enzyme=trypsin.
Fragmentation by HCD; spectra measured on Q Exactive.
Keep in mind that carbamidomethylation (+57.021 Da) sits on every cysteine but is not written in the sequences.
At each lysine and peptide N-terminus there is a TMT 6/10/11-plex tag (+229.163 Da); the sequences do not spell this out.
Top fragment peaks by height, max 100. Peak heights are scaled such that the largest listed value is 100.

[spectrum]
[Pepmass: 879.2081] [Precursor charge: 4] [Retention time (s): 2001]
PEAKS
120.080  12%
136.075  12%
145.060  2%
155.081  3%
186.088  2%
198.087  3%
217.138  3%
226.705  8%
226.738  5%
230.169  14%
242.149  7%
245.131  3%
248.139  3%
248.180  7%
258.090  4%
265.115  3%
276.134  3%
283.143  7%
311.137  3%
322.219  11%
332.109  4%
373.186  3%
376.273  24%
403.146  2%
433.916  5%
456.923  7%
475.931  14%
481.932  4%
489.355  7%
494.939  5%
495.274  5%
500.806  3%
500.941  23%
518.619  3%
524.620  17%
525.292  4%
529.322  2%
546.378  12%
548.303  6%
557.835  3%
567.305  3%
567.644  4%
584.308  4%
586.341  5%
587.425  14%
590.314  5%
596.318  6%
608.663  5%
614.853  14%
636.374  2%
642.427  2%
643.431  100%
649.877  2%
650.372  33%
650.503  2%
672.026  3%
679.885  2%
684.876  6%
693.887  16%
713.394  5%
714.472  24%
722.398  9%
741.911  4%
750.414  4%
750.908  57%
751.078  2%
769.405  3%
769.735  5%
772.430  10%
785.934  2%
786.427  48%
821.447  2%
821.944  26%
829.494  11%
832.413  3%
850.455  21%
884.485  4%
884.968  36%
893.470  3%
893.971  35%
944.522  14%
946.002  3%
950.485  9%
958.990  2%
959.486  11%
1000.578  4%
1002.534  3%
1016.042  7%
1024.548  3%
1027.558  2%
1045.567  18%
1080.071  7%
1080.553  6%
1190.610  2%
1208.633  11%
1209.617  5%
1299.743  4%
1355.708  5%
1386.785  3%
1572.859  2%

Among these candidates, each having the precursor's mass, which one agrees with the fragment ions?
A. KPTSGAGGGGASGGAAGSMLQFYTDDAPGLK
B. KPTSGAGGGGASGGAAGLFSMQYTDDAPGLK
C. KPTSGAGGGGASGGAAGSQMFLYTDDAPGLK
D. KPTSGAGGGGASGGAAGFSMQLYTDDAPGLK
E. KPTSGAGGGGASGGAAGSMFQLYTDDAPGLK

Candidate A.

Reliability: almost certain, 99%
Identified fragments: 376.27: y1+, 489.36: y2+, 546.38: y3+, 643.43: y4+, 322.22: y4++, 714.47: y5+, 829.49: y6+, 944.52: y7+, 1045.57: y8+, 1208.63: y9+, 1355.71: y10+, 587.43: b1+, 500.81: b6++, 529.32: b7++, 557.84: b8++, 586.34: b9++, 614.85: b10++, 1299.74: b11+, 650.37: b11++, 693.89: b12++, 722.40: b13++, 750.91: b14++, 786.43: b15++, 821.94: b16++, 850.46: b17++, 893.97: b18++, 959.49: b19++, 1016.04: b20++, 1080.07: b21++, 1027.56: y8-H2O+, 1190.61: y9-H2O+, 684.88: b12-H2O++, 713.39: b13-H2O++, 741.91: b14-H2O++, 884.97: b18-H2O++, 950.49: b19-H2O++, 145.06: internal SG, 155.08: internal PG, 186.09: internal GAG, 217.14: internal ML-CO, 242.15: internal LQ, 245.13: internal ML, 248.14: internal QF-CO, 265.12: internal YT, 276.13: internal QF, 283.14: internal FY-CO, 311.14: internal FY, 332.11: internal TDD, 373.19: internal MLQ, 403.15: internal TDDA, 120.08: immonium F, 136.08: immonium Y, 230.17: cleaved tag, 1209.62: y9+ 13C